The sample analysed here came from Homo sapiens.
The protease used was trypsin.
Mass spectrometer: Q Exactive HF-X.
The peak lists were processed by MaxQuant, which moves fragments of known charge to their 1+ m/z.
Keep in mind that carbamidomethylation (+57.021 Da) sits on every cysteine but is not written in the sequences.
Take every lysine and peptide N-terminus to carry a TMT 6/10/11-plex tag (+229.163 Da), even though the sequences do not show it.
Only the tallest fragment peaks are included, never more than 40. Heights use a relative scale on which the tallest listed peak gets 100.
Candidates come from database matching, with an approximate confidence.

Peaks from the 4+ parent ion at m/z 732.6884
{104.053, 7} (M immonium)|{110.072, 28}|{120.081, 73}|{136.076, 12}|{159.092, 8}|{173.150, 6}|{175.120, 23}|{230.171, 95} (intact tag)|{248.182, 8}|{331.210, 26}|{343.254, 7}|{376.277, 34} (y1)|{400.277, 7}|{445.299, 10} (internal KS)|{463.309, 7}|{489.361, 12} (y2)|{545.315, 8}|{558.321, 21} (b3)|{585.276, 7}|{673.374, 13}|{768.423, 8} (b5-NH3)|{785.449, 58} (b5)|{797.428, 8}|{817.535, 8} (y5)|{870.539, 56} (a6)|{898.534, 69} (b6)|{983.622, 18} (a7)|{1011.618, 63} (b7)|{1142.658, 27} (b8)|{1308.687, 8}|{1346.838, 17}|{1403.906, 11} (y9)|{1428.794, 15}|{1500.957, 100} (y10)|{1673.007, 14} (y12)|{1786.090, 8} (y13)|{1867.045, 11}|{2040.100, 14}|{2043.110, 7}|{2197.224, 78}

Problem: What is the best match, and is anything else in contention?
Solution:
1. RGDINLLMLGDPGTAKSQLLK | very high

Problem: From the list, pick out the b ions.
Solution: b3, b5, b6, b7 and b8.

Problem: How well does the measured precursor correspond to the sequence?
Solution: A theoretical m/z of 732.6884 puts the error at 0.0 ppm.

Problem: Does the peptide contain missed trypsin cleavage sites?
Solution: The number of missed sites is 2: after R1 and K16.